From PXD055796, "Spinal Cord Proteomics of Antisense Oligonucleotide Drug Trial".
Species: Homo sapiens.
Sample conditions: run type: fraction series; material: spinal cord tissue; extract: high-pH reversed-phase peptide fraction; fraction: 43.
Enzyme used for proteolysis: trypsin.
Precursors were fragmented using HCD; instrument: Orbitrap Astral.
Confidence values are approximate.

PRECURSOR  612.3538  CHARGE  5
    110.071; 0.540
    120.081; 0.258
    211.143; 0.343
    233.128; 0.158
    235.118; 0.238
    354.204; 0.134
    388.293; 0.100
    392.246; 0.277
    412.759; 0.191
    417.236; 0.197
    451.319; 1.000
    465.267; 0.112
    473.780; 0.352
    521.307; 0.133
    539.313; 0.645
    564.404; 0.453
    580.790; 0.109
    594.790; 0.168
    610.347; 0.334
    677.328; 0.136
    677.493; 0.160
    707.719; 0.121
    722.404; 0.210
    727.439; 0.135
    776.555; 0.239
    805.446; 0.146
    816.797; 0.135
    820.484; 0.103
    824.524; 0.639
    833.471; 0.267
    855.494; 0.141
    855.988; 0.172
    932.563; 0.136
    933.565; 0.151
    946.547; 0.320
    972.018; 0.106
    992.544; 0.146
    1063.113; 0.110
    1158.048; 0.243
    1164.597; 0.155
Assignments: 110.071 is imm. H; 120.081 is imm. F; 211.143 is internal PI; 235.118 is internal PH; 392.246 is b1; 412.759 is y4++; 451.319 is y1; 521.307 is b2-H2O; 539.313 is b2; 564.404 is y2; 610.347 is b3; 677.328 is internal PHLAEE; 707.719 is b16+++; 805.446 is b12++; 816.797 is y18+++; 820.484 is b5; 824.524 is y4; 933.565 is b6; 992.544 is b15++
Suggested sequence: (tmtpro)-SFAPILPHLAEEVFQHIPYIK(tmtpro) (prob. 0.99)
Modifications: a TMTpro tag on the N-terminus and a TMTpro tag on K21; Precursor mass error: -0.7 ppm; Share of listed intensity explained: 62%; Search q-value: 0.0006; From protein: Isoleucine--tRNA ligase, mitochondrial (IARS2, Q9NSE4); Taxon: Homo sapiens; Neutral mass: 3056.733 Da; Residues whose order the peaks leave open: P4-I5, P7-E12, V13-Q15, P18-Y19